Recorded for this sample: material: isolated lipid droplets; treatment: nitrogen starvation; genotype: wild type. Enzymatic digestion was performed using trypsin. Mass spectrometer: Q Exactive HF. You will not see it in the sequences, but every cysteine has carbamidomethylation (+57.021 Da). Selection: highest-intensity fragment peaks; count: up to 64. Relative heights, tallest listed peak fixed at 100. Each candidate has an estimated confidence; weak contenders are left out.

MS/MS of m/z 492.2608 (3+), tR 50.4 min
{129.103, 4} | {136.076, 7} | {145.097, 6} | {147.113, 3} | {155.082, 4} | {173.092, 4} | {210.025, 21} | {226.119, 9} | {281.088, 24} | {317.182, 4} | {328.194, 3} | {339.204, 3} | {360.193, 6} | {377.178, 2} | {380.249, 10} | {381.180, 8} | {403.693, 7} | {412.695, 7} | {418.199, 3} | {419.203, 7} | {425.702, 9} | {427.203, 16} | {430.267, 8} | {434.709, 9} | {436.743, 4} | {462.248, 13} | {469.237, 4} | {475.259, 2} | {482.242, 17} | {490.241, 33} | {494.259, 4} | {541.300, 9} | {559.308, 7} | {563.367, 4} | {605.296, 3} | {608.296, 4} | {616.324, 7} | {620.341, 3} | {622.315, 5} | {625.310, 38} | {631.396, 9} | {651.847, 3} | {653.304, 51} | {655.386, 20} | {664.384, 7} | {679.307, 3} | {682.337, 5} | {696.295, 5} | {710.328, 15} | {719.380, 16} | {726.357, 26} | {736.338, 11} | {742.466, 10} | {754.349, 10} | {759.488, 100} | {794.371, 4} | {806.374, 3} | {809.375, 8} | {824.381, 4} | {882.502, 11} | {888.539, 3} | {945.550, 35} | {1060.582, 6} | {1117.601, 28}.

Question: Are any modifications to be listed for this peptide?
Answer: None to report.

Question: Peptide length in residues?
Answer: The peptide is 14 residues long.

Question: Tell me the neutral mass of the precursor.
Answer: The expression (m/z − 1.00728) × 3 evaluates to 1473.761 Da.

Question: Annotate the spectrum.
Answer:
147.113	y1+
563.367	y4+
759.488	y6+
380.249	y6++
888.539	y7+
945.550	y8+
1060.582	y9+
1117.601	y10+
559.308	y10++
616.324	y11++
651.847	y12++
173.092	b2+
608.296	b12++
129.103	y1-H2O+
742.466	y6-NH3+
155.082	b2-H2O+
226.119	b3-H2O+
145.097	a2+

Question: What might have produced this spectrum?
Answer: ATANGDGEPVRFLK
Assignment confidence: 99%
Alternative assignments: none found